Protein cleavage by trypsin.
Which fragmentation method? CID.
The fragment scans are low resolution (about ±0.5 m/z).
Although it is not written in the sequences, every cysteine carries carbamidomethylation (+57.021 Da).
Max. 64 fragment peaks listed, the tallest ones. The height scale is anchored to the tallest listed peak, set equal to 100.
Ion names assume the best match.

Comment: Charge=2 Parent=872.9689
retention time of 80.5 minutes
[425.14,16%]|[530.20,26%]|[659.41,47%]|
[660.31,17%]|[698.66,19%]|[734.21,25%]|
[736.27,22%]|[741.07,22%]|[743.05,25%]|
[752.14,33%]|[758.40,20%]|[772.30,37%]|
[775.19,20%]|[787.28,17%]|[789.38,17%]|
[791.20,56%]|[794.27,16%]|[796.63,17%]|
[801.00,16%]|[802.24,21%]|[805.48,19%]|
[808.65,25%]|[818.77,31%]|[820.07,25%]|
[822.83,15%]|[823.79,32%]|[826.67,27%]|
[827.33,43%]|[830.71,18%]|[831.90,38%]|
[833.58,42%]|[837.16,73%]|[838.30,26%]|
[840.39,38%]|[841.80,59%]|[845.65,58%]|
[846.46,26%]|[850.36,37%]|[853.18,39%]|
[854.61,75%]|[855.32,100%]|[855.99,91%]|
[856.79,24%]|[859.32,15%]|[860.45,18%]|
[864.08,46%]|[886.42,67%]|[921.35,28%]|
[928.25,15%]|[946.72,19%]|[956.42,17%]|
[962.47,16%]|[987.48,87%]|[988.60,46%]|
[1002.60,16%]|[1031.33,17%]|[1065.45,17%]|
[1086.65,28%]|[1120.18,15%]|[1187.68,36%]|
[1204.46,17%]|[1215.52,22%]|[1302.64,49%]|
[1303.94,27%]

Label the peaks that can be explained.
659.41 y_5, 772.30 y_6 +L, 886.42 y_7 +N, 987.48 y_8 +T, 1187.68 y_10 +SL, 1302.64 y_11 +D, 752.14 y_13²⁺ +SI, 758.40 b_7, 859.32 b_8 +T, 1086.65 b_10 +NL, 1215.52 b_11 +E, 425.14 b_4-H2O, 956.42 b_9-NH3, 530.20 y_4 or a_5, 864.08 parent-H2O²⁺, 660.31 y_5 isotope, 988.60 y_8 isotope

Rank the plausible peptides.
IESIDSLTNLEEIIR, 99%